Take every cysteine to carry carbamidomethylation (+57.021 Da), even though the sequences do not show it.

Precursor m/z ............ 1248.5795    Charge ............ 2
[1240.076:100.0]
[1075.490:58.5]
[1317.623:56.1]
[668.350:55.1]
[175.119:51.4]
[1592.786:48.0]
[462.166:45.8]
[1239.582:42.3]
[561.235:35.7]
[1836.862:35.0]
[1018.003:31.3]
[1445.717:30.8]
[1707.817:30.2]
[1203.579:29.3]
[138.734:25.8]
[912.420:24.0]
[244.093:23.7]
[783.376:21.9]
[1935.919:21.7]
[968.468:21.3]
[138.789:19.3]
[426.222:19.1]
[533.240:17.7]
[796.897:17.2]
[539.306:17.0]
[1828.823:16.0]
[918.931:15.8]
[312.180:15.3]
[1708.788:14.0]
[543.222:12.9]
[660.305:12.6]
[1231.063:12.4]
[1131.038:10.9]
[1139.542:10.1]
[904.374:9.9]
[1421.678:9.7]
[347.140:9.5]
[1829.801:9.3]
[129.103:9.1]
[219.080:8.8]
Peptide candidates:
1. SMQDVVEDFKNKYEDEINHR (confidence 0.99)
Elemental formula: C106H162N30O38S
Cleavages seen: 18 of 19
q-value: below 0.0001
Organism: Homo sapiens
Precursor neutral mass: 2495.144 Da
Ion assignments:
prec-NH3²⁺	1240.08
y8	1075.49
y10	1317.62
y5	668.35
y1	175.12
y12	1592.79
b4	462.17
prec-H2O²⁺	1239.58
b5	561.24
y14	1836.86
y16²⁺	1018.00
y11	1445.72
y13	1707.82
y9	1203.58
y7	912.42
internal QD	244.09
y6	783.38
y15	1935.92
y15²⁺	968.47
y3	426.22
a5	533.24
y12²⁺	796.90
y4	539.31
b15	1828.82
y14²⁺	918.93
y2	312.18
b5-H2O	543.22
b6	660.31
y18-NH3²⁺	1131.04
y18²⁺	1139.54
b8	904.37
b12	1421.68
b3	347.14
b2	219.08

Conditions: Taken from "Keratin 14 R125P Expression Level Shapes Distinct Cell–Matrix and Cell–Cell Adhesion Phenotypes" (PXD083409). Sample source (organism): Homo sapiens. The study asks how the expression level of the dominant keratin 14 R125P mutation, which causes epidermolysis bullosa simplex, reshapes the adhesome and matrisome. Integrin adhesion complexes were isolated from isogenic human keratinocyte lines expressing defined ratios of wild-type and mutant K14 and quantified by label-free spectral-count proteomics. Recorded for this sample: material: integrin adhesion complexes from keratinocytes; time: 72 h culture; extract: DTBP-crosslinked integrin adhesion complex isolation, in-gel trypsin digestion. The protease here was trypsin. Which instrument? Q Exactive HF.